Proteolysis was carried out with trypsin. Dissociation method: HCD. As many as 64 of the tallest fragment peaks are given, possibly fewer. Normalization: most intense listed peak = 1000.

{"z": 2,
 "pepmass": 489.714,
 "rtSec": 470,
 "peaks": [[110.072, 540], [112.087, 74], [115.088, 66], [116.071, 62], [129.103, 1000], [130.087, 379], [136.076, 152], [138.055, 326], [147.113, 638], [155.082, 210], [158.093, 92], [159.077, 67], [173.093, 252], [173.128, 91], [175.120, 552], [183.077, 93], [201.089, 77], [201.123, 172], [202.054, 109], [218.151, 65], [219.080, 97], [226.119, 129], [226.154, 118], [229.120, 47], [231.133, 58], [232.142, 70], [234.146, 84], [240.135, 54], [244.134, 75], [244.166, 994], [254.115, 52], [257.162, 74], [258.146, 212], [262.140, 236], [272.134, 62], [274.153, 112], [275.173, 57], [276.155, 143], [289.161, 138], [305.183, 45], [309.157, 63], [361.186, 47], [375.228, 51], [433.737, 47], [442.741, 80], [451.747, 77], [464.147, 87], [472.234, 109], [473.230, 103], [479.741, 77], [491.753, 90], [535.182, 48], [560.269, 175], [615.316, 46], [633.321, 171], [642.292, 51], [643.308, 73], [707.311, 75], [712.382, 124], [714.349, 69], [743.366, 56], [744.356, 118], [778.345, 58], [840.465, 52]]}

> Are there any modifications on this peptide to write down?
The answer is yes: oxidation on M4.

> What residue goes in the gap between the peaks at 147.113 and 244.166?
The observed gap, 97.053, agrees with the residue mass of proline (P), 97.053.

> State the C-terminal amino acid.
It is lysine (K).

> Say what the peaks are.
{"y_1": 147.113, "y_2": 244.166, "y_4": 473.230, "y_5": 560.269, "y_6": 707.311, "y_7": 778.345, "b_2": 201.089, "y_1-H2O": 129.103, "y_1-NH3": 130.087, "y_2-H2O": 226.154, "y_6-CH4SO": 643.308, "y_7-CH4SO": 714.349, "b_2-H2O": 183.077, "b_3-H2O": 254.115, "a_2": 173.093, "a_3": 244.134, "internal M(+15.99)SND": 464.147}

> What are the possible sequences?
EAAM(+15.99)SNDPK, almost certain, 99%

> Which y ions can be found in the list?
y1, y2, y4, y5, y6 and y7.

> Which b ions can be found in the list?
b2.